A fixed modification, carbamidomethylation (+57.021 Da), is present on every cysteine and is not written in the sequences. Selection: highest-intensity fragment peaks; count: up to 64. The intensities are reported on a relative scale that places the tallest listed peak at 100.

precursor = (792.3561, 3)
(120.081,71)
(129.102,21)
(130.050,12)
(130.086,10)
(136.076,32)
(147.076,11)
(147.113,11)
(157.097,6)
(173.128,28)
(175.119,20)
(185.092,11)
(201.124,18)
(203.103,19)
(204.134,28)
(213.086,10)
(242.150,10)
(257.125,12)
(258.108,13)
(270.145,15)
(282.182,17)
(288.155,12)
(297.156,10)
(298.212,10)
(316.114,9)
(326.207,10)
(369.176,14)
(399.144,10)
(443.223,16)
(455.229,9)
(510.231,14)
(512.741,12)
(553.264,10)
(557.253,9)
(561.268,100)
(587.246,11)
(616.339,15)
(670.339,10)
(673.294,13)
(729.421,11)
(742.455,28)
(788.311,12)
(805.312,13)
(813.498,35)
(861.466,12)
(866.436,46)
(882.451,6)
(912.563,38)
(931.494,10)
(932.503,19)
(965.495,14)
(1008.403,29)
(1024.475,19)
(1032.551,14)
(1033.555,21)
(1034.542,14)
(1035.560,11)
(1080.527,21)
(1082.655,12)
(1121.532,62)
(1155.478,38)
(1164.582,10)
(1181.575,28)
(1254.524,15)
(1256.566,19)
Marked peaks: 147.113 y1+ +K | 204.134 y2+ +G | 1024.475 y9+ | 512.741 y9++ | 1121.532 y10+ +P | 561.268 y10++ | 510.231 b5+ | 673.294 b6+ +Y | 1008.403 b9+ +N(deam)GY | 1155.478 b10+ +F | 129.102 y1-H2O+ | 130.086 y1-NH3+ | 587.246 int(PPNYD) | 120.081 F immonium | 136.076 Y immonium
Suggested sequence: VDSHAYN(deam)GYFVPPNYDSMIGK (0.90)
Modifications: deamidation on N7 | Error: -4.7 ppm | Precursor neutral mass: 2374.046 Da

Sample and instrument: The protein sample was treated with trypsin for digestion. The instrument in this experiment was Q Exactive HF; ions were fragmented by HCD.